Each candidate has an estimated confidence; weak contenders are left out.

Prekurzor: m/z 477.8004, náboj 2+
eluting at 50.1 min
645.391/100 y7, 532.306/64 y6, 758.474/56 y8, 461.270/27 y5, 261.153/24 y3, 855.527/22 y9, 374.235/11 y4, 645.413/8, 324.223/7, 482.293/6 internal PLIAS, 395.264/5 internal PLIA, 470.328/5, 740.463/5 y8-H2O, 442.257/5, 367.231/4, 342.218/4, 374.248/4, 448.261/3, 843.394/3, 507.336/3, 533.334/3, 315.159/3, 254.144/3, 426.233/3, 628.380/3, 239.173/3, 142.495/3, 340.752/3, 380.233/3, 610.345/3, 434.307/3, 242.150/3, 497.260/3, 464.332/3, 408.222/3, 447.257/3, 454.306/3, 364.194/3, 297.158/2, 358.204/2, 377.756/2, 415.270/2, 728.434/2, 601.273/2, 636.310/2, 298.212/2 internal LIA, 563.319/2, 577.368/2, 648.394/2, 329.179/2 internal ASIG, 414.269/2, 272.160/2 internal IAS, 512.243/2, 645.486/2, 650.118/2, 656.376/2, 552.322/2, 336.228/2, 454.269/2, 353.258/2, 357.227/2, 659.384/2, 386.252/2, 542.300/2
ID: VPLIASIGGK (firm, 99%)
PTMs: none; Molecular formula: C44H79N11O12; Calculated mass: 953.5910 Da; Precursor error: -4.9 ppm; Matched intensity: 69%; Bonds covered: 7 of 9; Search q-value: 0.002; Protein: Natterin-3-like (LOC109059965, A0A9Q9V2F5); Order not fixed by the main ion series: G8-K10

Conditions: The proteins had been digested by trypsin. The measurements were made on timsTOF Pro.